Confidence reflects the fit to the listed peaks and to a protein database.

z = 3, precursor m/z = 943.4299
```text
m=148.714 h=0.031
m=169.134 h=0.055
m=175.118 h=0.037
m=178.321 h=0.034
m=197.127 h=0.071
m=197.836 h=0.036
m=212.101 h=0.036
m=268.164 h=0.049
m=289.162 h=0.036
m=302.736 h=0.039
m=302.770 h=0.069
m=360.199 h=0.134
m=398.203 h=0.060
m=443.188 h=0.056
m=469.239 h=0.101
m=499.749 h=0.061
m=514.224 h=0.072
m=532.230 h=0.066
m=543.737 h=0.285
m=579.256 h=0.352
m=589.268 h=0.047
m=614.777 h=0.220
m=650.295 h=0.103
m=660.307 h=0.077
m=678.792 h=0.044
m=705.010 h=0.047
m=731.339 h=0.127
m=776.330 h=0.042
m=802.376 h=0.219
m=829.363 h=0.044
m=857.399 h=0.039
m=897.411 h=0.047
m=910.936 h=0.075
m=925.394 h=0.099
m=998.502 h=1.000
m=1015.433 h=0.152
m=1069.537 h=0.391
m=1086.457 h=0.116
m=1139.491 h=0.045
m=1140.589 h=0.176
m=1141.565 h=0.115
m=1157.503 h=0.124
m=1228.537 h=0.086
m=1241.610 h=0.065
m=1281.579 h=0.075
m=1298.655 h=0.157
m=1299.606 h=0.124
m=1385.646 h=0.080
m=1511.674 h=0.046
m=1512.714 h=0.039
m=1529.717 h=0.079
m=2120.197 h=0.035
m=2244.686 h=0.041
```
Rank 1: TPQAAGSTDADAAAAGSSGTAAPVAAANDAGGR
Posterior probability: 90%
Alternatives: n/a
Precursor error: -10.2 ppm; Explained intensity: 64%; Cleavages seen: 20 of 32; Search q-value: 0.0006; Species: Chlamydomonas reinhardtii; Neutral mass: 2827.268 Da
Peaks accounted for: y1 (175.12), y3 (289.16), y4 (360.20), y6 (589.27), y7 (660.31), y8 (731.34), y9 (802.38), y11 (998.50), y11^2 (499.75), y12 (1069.54), y13 (1140.59), y14 (1241.61), y15 (1298.66), y18 (1529.72), b4 (398.20), b5 (469.24), b9 (829.36), b11 (1015.43), b12 (1086.46), b13 (1157.50), b14 (1228.54), b15 (1299.61), y18-NH3 (1512.71), b13-H2O (1139.49), b15-H2O (1281.58), int PV-CO (169.13), int PV (197.13), int APV (268.16)

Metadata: Sample source (organism): Chlamydomonas reinhardtii. Experimental condition: material: cells; extract: N-terminal peptides enriched by strong cation exchange; mix: wild type (light label) and metacaspase mutant (heavy label). Enzyme: trypsin. Fragmentation: HCD; instrument: Q Exactive HF.